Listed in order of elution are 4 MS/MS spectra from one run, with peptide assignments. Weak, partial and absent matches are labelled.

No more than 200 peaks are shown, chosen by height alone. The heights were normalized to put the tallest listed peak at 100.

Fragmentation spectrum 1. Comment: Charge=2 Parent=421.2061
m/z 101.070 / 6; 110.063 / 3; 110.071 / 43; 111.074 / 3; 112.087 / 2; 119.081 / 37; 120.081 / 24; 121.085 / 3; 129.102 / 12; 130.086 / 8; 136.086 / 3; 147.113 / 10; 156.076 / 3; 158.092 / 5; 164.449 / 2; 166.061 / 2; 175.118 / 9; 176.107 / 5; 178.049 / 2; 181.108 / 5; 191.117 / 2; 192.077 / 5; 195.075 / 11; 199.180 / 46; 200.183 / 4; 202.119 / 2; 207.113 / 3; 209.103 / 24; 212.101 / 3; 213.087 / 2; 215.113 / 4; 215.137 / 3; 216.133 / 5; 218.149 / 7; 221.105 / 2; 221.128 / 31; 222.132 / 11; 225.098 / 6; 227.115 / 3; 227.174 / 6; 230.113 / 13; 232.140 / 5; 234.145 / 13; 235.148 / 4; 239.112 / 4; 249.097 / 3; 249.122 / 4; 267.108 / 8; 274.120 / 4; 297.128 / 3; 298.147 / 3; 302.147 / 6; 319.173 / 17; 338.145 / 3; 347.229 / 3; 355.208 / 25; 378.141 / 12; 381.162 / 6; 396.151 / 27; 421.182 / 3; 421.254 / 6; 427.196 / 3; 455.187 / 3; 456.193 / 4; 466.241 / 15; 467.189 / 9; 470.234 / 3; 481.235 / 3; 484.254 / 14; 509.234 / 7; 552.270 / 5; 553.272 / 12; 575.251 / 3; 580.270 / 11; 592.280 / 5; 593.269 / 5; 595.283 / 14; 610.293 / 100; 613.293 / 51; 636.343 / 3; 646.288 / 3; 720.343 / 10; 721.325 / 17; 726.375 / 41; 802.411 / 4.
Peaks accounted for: no assignments
Best candidate: no confident match

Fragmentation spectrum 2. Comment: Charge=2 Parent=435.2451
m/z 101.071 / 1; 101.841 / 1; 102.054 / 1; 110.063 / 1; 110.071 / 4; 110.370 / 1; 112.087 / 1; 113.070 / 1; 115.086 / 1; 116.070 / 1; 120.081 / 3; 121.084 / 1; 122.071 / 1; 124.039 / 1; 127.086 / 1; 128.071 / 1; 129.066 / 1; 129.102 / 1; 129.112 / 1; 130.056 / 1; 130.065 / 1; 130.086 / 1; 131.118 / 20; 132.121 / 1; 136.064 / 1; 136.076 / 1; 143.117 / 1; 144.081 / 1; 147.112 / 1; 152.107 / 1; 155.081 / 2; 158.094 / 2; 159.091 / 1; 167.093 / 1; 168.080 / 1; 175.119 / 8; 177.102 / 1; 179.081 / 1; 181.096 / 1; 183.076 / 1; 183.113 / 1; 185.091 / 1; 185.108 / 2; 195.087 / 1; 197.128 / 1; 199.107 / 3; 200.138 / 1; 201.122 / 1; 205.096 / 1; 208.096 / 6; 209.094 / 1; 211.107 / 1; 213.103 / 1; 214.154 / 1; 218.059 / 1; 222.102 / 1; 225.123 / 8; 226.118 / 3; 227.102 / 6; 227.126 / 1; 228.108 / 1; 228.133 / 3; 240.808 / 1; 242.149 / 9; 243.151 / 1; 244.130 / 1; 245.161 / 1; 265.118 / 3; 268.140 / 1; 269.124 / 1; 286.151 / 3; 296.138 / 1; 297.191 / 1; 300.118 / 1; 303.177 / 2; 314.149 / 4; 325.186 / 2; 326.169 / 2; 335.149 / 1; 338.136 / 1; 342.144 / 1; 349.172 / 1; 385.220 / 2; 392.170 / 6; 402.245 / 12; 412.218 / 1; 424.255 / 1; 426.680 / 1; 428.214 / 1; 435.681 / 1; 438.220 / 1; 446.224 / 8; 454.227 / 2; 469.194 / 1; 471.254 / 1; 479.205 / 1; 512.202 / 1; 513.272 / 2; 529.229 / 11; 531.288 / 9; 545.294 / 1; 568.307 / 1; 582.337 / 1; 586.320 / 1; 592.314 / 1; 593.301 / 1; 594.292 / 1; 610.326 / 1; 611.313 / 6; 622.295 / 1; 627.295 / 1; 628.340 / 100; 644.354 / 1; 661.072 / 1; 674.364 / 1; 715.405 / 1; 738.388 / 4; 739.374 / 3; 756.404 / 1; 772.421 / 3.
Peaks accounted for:
175.119	y1 +R
303.177	y2 +Q
402.245	y3 +V
531.288	y4 +E
628.340	y5 +P
756.404	y6 +Q
242.149	b2 +LQ
158.094	y1-NH3
286.151	y2-NH3
385.220	y3-NH3
513.272	y4-H2O
610.326	y5-H2O
611.313	y5-NH3
738.388	y6-H2O
739.374	y6-NH3
225.123	b2-NH3
214.154	a2
199.107	int(PE-CO)
200.138	int(VQ-CO)
226.118	int(QP)
227.102	int(PE)
228.133	int(VQ)
326.169	int(PEV)
454.227	int(QPEV)
101.071	immonium Q
102.054	immonium E
112.087	immonium R-NH3
129.112	immonium R
228.108	int(PE) M+1
243.151	b2 M+1
Best candidate: LQPEVQR
Est. probability: 0.95
Runners-up: none close

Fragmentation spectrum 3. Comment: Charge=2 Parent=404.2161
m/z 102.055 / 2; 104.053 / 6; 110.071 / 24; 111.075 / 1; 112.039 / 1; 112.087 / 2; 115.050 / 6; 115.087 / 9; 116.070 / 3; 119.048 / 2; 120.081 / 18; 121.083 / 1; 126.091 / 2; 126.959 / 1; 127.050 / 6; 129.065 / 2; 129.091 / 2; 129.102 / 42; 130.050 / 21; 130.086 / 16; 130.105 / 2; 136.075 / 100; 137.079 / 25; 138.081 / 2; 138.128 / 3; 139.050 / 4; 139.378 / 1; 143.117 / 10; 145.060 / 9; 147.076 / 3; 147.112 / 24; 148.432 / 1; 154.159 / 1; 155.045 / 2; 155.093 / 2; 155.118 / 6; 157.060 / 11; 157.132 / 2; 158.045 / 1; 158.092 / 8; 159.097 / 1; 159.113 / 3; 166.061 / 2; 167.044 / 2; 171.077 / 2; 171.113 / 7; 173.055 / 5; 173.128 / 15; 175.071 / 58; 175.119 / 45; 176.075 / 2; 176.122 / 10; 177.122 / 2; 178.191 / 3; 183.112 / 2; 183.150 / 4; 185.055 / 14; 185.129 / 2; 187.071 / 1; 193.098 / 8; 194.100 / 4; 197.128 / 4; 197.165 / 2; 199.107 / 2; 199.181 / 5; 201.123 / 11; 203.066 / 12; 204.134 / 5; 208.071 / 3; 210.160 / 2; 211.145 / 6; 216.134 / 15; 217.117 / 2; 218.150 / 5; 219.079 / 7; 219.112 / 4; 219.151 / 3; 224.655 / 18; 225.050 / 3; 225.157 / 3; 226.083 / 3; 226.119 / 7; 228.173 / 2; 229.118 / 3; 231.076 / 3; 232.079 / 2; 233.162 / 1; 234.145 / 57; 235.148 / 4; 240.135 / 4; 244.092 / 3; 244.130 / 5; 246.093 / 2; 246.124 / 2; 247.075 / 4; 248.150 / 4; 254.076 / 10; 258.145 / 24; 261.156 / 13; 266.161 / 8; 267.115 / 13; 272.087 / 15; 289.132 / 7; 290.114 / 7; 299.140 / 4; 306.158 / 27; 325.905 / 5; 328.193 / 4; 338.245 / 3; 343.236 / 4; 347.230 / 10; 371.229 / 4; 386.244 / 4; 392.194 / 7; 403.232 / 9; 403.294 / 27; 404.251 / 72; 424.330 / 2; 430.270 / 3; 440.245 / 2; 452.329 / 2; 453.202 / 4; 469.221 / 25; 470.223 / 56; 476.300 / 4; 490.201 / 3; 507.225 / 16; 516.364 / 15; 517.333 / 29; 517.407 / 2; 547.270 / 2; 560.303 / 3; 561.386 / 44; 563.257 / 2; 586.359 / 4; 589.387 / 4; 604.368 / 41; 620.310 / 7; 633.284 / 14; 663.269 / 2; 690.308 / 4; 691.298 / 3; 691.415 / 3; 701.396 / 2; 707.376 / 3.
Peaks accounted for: no assignments
Best candidate: not identified

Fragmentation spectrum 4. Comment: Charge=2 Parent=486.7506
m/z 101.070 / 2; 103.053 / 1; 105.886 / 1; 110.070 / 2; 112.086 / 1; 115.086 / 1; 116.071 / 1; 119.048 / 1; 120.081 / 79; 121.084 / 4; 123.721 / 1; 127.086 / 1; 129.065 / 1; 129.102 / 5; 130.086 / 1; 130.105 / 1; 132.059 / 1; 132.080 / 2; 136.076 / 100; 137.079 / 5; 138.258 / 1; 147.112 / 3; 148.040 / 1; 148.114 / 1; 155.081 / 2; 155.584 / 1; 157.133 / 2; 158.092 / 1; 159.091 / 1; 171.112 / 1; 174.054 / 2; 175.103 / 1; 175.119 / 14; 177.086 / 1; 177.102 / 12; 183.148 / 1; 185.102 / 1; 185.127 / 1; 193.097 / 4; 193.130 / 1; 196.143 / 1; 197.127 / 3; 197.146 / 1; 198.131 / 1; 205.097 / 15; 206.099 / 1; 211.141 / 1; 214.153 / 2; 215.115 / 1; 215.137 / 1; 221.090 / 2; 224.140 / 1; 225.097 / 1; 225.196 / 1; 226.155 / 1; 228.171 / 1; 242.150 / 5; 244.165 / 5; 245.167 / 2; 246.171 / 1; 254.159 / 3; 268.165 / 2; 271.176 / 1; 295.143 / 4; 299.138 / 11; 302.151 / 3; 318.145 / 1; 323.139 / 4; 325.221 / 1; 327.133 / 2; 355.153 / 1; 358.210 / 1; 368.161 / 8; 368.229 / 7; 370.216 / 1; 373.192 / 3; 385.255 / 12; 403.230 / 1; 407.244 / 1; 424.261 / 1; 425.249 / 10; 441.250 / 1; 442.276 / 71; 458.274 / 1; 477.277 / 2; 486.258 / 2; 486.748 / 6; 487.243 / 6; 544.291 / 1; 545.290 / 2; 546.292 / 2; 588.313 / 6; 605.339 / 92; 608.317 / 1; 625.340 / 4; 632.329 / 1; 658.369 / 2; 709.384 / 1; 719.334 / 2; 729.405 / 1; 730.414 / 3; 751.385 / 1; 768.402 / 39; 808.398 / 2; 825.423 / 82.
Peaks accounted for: no assignments
Best candidate: no reliable match

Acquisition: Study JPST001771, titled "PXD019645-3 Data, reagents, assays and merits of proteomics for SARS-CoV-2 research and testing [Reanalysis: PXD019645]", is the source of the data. Cell lysates digested, peptides fractionated into many fractions (possibly stable isotope labelled), analysed by LC-MS/MS on an Orbitrap Fusion Lumos; reanalysed with MaxQuant. Recorded for this sample: material: cells. Digestion was done with trypsin. The instrument used was Orbitrap Fusion Lumos.